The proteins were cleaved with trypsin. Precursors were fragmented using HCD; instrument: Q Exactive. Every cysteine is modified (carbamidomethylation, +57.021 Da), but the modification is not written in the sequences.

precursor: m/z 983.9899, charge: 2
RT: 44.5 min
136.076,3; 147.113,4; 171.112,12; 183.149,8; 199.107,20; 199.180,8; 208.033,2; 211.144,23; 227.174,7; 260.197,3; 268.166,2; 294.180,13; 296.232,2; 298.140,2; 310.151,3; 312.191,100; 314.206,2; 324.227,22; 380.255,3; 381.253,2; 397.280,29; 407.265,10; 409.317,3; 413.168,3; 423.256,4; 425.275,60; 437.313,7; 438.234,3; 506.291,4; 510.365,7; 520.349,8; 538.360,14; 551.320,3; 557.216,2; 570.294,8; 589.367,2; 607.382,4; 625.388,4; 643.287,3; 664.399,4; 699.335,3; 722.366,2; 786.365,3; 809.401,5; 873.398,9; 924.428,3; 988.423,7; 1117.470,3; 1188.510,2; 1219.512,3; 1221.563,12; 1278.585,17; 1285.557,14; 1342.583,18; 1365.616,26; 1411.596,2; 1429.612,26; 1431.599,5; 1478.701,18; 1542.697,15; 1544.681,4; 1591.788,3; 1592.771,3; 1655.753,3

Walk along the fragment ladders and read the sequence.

The precursor appears at m/z 983.9899 with charge 2+; its neutral mass is 1965.965 Da.

Reading from the C-terminal end, the y series starts at water plus a proton (19.018):
y1 147.113: +128.095 = K
y2 260.197: +113.084 = L/I
y3 423.256: +163.059 = Y
y4 570.294: +147.038 = M(+15.99)
y5 699.335: +129.041 = E
y6 786.365: +87.030 = S
y7 873.398: +87.033 = S
y8 988.423: +115.025 = D
y9 1117.470: +129.047 = E
y10 1188.510: +71.040 = A
y11 1285.557: +97.047 = P
y12 1342.583: +57.026 = G
y13 1429.612: +87.029 = S
y14 1542.697: +113.085 = L/I
Last y ion to whole peptide (MH+): 424.28 = an unread stretch

In the b series, reading runs from the N-terminus and begins at a proton (1.007):
b2 199.107: +198.100 = a gap that fits P + T (order open)
b3 312.191: +113.084 = L/I
b4 425.275: +113.084 = L/I
b5 538.360: +113.085 = L/I
b6 625.388: +87.028 = S

The steps fix [198.100 Da]LLLSGPAEDSSEM[Oxidation]YLK, where a mass stands for residues that they leave open. I and L are not distinguished.

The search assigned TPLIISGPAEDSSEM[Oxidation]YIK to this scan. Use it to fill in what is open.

Gap 198.100 -> TP (198.100)
Peptide mass: 1965.961 Da (calculated).

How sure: 0.99
Assigned peaks: 136.076 immonium Y, 147.113 y1, 171.112 a2, 183.149 int(PL-CO), 199.107 b2, 199.180 int(LI-CO), 211.144 int(PL), 227.174 int(LI), 260.197 y2, 294.180 b3-H2O, 298.140 int(PAE), 312.191 b3, 314.206 int(IIS), 324.227 int(PLI), 397.280 a4, 407.265 b4-H2O, 413.168 int(PAED), 423.256 y3, 425.275 b4, 437.313 int(PLII), 510.365 a5, 520.349 b5-H2O, 538.360 b5, 570.294 y4, 607.382 b6-H2O, 625.388 b6, 643.287 y11++, 664.399 b7-H2O, 699.335 y5, 722.366 y6-CH4SO, 786.365 y6, 809.401 y7-CH4SO, 873.398 y7, 924.428 y8-CH4SO, 988.423 y8, 1117.470 y9, 1188.510 y10, 1221.563 y11-CH4SO, 1278.585 y12-CH4SO, 1285.557 y11, 1342.583 y12, 1365.616 y13-CH4SO, 1411.596 y13-H2O, 1429.612 y13, 1478.701 y14-CH4SO, 1542.697 y14, 1591.788 y15-CH4SO, 1655.753 y15